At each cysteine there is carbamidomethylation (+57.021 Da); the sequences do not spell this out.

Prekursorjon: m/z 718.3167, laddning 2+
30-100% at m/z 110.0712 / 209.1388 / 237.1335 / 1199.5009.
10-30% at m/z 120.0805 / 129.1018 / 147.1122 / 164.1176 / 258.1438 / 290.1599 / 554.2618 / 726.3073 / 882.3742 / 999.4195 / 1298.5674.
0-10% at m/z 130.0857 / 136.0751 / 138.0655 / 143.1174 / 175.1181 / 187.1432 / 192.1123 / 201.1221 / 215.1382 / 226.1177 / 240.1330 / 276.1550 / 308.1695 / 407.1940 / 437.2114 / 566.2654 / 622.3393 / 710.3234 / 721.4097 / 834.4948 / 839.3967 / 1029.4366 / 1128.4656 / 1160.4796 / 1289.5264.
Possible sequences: {"HVAECLGDFMEK": "almost certain"}
Modified residues: only the fixed ones
Theoretical neutral mass: 1434.6272 Da
Error: -5.8 ppm
Explained intensity: 83%
Bonds covered: 10 of 11
Protein's organism: Homo sapiens
Measured neutral mass: 1434.619 Da
Annotated peaks:
209.14: a2
237.13: b2
110.07: imm H
1199.50: y10
554.26: y4
290.16: b3-H2O
129.10: y1-H2O
1298.57: y11
120.08: imm F
147.11: y1
726.31: y6
882.37: b8
258.14: y2-H2O
999.42: y8
1029.44: b9
130.09: y1-NH3
1128.47: y9
276.16: y2
407.19: y3
839.40: y7
710.32: b6
437.21: b4
1160.48: b10
308.17: b3
1289.53: b11

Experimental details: Biological source: Homo sapiens. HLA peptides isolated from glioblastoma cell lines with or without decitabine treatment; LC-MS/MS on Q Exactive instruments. Conditions of this sample: material: glioblastoma cell line cells. Fragmented by HCD.